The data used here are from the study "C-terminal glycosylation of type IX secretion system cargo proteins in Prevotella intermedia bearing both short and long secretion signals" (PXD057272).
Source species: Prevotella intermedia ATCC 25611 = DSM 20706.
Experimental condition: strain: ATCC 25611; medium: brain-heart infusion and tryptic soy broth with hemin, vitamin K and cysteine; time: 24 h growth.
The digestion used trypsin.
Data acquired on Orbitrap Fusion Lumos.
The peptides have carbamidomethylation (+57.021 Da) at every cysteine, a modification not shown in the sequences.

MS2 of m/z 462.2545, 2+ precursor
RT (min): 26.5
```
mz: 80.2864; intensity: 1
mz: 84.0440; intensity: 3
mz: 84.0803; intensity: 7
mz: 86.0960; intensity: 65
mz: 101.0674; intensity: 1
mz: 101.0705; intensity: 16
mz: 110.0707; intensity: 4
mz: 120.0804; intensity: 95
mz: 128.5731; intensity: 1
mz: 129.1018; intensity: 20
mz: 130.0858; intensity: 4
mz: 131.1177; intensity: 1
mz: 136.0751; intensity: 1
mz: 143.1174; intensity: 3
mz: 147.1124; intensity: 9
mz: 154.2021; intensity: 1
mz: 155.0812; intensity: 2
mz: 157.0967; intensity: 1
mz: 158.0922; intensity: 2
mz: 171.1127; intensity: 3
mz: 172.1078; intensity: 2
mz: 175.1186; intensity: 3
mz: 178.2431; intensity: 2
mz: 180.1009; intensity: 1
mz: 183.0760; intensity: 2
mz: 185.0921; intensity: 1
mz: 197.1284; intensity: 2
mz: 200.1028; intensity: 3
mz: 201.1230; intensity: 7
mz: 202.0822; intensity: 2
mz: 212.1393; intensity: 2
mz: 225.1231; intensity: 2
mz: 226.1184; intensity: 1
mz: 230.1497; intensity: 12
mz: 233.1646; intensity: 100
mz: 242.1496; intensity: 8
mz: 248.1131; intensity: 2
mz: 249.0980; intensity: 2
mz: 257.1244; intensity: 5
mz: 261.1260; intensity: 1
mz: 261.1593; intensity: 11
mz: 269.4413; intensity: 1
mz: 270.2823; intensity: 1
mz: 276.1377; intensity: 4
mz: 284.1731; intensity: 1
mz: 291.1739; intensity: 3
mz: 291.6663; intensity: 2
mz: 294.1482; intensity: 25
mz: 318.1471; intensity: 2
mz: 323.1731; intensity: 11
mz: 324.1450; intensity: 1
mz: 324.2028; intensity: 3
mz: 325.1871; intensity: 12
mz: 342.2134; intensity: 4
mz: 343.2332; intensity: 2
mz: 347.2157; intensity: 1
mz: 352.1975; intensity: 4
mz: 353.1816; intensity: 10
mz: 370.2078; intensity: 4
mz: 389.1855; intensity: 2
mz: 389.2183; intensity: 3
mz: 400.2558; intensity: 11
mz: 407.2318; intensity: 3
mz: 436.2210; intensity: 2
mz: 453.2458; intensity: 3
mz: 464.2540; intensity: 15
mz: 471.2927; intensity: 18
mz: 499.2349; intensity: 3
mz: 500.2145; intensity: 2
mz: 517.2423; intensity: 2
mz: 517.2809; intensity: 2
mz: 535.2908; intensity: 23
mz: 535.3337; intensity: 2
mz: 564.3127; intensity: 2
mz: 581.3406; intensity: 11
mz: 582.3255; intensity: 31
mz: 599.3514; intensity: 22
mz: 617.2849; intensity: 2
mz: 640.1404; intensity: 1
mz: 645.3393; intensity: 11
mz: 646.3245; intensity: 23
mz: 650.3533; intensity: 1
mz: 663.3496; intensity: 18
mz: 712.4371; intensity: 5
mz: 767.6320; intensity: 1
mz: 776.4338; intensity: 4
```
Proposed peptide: FIQAGIM(ox)K 99%
PTMs: oxidation on M7; Theoretical neutral mass: 922.4946 Da; Precursor mass error: -0.2 ppm; Residues whose order the peaks leave open: none
Peak identities: {"233.1646": "a2", "120.0804": "Imm-F", "86.0960": "Imm-L/I", "294.1482": "y2", "646.3245": "y6-NH3", "535.2908": "y5", "599.3514": "y6-CH4SO", "129.1018": "y1-H2O", "663.3496": "y6", "471.2927": "y5-CH4SO", "101.0705": "Imm-Q", "464.2540": "y4", "230.1497": "y2-CH4SO", "261.1593": "b2", "400.2558": "y4-CH4SO", "147.1124": "y1", "242.1496": "internal-IQ", "84.0803": "Imm-K-NH3", "712.4371": "y7-CH4SO", "257.1244": "internal-QAG", "276.1377": "y2-H2O", "370.2078": "internal-IQAG", "776.4338": "y7", "130.0858": "y1-NH3", "389.2183": "b3", "143.1174": "internal-GI-CO", "84.0440": "Imm-Q-NH3", "200.1028": "internal-QA", "407.2318": "y3", "171.1127": "internal-GI", "453.2458": "precursor-H2O++", "389.1855": "internal-AGIM(ox)", "318.1471": "internal-GIM(ox)", "517.2809": "b5", "343.2332": "y3-CH4SO", "172.1078": "internal-QA-CO", "261.1260": "internal-IM(ox)"}